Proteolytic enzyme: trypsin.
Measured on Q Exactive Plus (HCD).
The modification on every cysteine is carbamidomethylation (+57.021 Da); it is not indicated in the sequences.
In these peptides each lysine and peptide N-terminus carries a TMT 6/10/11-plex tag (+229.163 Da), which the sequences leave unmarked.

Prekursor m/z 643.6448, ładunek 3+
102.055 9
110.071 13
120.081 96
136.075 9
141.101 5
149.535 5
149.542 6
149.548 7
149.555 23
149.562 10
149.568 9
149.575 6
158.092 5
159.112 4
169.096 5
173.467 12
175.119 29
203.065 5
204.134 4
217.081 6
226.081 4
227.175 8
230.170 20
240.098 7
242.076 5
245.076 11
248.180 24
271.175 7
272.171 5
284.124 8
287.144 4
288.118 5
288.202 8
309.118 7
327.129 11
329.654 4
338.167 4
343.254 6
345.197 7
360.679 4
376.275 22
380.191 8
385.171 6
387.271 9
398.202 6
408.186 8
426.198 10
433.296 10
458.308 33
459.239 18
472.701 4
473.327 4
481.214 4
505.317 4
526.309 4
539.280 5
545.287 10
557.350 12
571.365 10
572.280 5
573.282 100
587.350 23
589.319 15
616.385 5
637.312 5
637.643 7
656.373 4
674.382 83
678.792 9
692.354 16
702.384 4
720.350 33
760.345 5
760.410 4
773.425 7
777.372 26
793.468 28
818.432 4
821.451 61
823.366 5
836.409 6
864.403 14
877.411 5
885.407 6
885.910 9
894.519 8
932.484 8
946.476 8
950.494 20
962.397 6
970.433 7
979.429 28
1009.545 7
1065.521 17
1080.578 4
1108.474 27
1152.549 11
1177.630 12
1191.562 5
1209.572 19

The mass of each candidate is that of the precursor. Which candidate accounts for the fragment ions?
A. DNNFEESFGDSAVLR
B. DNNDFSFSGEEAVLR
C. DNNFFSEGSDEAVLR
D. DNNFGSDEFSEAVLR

D = DNNFGSDEFSEAVLR. How many b and y ions does each candidate match? 9 for A, 9 for B, 11 for C and 19 for D.

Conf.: very strong
Matched peaks:
102.06,imm. E
120.08,imm. F
158.09,y1-NH3
175.12,y1
203.07,internal SD
217.08,internal SE
230.17,intact tag
245.08,internal DE
271.18,y2-NH3
288.12,internal SEA
288.20,y2
345.20,b1
387.27,y3
458.31,y4
459.24,b2
545.29,a3
573.28,b3
587.35,y5
637.64,p-H2O+++
656.37,y6-H2O
674.38,y6
692.35,a4
720.35,b4
760.35,b5-NH3
777.37,b5
821.45,y7
836.41,a6
864.40,b6
932.48,y8-H2O
950.49,y8
962.40,b7-NH3
979.43,b7
1065.52,y9
1108.47,b8
1152.55,y10
1191.56,y11-H2O
1209.57,y11